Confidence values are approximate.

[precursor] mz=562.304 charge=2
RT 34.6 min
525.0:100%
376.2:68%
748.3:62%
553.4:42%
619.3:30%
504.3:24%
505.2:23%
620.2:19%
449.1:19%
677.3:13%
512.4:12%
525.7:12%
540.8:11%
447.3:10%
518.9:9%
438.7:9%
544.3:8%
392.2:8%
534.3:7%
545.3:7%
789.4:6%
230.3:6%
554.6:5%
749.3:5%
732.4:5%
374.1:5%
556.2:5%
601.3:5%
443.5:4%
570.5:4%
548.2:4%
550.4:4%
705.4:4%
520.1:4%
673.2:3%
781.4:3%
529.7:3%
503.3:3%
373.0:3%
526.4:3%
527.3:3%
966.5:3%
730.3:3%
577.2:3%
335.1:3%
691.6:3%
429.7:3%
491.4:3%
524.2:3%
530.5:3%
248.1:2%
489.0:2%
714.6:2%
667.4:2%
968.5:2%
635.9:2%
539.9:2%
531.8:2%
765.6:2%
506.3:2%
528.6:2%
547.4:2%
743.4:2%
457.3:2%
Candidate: (tmt)-EEFLNSR (unlikely); (tmt)-EEFINSR (unlikely); (tmt)-INSFEER (unlikely)
Measured neutral mass: 1122.593 Da
Assignments (best match): 376.2 y3+, 553.4 precursor-H2O++, 619.3 y5-NH3+, 730.3 b4-H2O+, 748.3 b4+, 749.3 b4+ isotope

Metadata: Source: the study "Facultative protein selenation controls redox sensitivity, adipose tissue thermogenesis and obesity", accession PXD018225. The specimen is from Mus musculus. The proteins underwent trypsin digestion. Fragmentation was carried out by CID, with LTQ Orbitrap Velos as the instrument. Low-resolution MS/MS; allow 0.5 m/z on fragment masses.